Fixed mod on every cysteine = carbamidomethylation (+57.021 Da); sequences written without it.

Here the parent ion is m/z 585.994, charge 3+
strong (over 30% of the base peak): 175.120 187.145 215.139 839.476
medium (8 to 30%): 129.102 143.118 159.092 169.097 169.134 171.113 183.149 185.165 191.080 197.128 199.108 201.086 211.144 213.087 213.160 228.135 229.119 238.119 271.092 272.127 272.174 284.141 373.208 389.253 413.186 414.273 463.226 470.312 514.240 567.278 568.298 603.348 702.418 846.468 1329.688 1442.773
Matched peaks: [(175.120, "y1 +R"), (389.253, "y3 +TL"), (603.348, "y5 +VD"), (702.418, "y6 +V"), (839.476, "y7 +H"), (1329.688, "y11"), (1442.773, "y12 +L"), (215.139, "b2 +TL"), (197.128, "b2-H2O"), (187.145, "a2"), (185.165, "LV-CO internal"), (213.160, "LV internal"), (229.119, "LD internal")]
Sequences that fit:
- TLVLDDFIHVVDTLR (0.99)
Modified residues: none
Intensity explained: 52%
Taxon: Streptomyces rimosus
Observed mass: 1754.960 Da

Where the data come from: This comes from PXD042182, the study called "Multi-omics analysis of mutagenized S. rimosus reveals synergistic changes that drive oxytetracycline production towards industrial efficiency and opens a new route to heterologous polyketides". Sample origin: Streptomyces rimosus subsp. rimosus. The peptides come from proteins digested with trypsin. The instrument was Q Exactive HF. These are deconvoluted peaks, so an ion of higher charge, the precursor included, can appear at its 1+ m/z.